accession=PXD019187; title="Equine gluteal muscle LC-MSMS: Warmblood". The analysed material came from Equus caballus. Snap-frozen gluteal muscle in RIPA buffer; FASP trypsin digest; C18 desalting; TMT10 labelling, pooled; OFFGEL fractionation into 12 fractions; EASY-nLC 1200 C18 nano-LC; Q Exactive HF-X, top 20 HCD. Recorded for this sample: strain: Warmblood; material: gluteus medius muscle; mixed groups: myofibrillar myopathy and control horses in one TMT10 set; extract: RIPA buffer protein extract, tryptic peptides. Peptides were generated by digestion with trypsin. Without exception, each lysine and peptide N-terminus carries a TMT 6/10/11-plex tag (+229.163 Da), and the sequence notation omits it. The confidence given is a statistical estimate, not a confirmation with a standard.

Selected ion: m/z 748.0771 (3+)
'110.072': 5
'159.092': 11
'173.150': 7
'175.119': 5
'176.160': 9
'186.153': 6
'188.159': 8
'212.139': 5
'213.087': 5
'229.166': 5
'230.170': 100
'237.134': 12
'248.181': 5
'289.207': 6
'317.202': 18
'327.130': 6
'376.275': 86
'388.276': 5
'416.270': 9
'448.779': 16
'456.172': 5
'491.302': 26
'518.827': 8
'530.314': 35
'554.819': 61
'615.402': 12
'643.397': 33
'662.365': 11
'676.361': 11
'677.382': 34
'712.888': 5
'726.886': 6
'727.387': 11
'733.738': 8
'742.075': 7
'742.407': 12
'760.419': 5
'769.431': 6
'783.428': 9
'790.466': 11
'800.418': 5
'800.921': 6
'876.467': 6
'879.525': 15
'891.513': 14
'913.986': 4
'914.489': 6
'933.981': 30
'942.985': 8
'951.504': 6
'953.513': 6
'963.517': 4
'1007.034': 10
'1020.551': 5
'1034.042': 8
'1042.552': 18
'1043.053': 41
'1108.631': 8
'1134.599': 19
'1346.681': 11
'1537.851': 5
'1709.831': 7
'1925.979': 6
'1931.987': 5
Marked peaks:
  376.275 y1
  491.302 y2
  677.382 y3
  790.466 y4
  891.513 y5
  1020.551 y6
  1134.599 y7
  1346.681 y9
  800.418 y11 2+
  913.986 y13 2+
  963.517 y14 2+
  317.202 b1
  416.270 b2
  530.314 b3
  643.397 b4
  448.779 b6 2+
  1108.631 b8
  554.819 b8 2+
  676.361 b10 2+
  726.886 b11 2+
  783.428 b12 2+
  876.467 b13 2+
  933.981 b14 2+
  879.525 b6-NH3
  289.207 a1
  388.276 a2
  615.402 a4
  742.075 precursor-H2O 3+
  742.407 precursor-NH3 3+
  213.087 int(PD)
  327.130 int(PDN)
  456.172 int(PDNE)
  159.092 imm(W)
  230.170 whole tag
  727.387 b11 2+ M+1
  800.921 y11 2+ M+1
  914.489 y13 2+ M+1
Best hit: SVNLPRPDNETLWDK
ID confidence: almost certain
Other contenders: none in contention
PTMs: only the fixed ones
Matched intensity: 75%
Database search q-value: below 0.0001
Organism: Equus caballus
Observed mass: 2241.209 Da
Order taken from the database: P5-R6, P7-D8